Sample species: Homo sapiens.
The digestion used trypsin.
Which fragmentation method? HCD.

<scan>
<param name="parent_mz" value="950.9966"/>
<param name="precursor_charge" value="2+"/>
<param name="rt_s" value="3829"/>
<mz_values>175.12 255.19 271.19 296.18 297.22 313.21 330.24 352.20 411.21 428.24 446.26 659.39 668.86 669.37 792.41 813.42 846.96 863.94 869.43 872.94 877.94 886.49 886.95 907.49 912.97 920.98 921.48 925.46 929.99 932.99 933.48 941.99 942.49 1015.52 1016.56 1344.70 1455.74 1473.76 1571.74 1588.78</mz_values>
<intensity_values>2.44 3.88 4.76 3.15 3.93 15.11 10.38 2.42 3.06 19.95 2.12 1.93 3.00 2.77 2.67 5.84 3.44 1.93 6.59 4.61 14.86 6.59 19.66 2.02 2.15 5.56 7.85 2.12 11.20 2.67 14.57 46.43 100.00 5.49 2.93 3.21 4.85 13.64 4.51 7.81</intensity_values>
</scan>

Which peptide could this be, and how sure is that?
1) RRDELSEEINNLREK (prob. 0.99)

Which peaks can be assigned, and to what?
296.18 b(2)-NH3, 313.21 b(2), 411.21 b(3)-NH3, 428.24 b(3), 659.39 y(5), 813.42 b(13)++, 863.94 y(14)-H2O++, 869.43 b(14)-NH3++, 872.94 y(14)++, 877.94 b(14)++, 941.99 p-H2O++, 942.49 p-NH3++, 1455.74 y(12)-H2O, 1473.76 y(12), 1571.74 y(13)-NH3, 1588.78 y(13)